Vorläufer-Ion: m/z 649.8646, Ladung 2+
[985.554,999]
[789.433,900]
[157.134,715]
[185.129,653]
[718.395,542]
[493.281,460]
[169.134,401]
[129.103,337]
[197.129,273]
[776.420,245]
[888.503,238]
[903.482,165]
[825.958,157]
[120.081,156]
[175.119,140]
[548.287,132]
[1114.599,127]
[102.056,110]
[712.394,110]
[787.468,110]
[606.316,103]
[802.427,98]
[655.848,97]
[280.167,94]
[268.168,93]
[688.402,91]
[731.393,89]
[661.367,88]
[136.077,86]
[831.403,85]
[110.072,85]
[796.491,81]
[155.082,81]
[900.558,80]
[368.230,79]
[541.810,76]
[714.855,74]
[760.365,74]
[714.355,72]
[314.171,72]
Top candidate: ALEPVAGIELMR
P(correct): 0.99
Molecular formula: C57H99N15O17S
Calculated monoisotopic mass: 1297.7064 Da
Mass error: +6.3 ppm
Share of listed intensity explained: 69%
Bond coverage: 8 of 11
Source protein: Putative 3-methyladenine DNA glycosylase (SAMN02745219_01379, A0A1M6F6G6)
Protein positions: 108-119
Precursor neutral mass: 1297.715 Da
Peak assignments: 102.056 -> immonium E, 157.134 -> a2, 169.134 -> internal PV-CO, 175.119 -> y1, 185.129 -> b2, 197.129 -> internal PV, 268.168 -> internal PVA, 314.171 -> b3, 493.281 -> y9(2+), 548.287 -> y4, 661.367 -> y5, 718.395 -> y6, 789.433 -> y7, 888.503 -> y8, 985.554 -> y9, 1114.599 -> y10

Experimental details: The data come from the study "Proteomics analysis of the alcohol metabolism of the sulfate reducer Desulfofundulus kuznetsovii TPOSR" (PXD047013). Biological source: Desulfofundulus sp. TPOSR. enzyme=trypsin. Measured on Orbitrap Exploris 480 (HCD).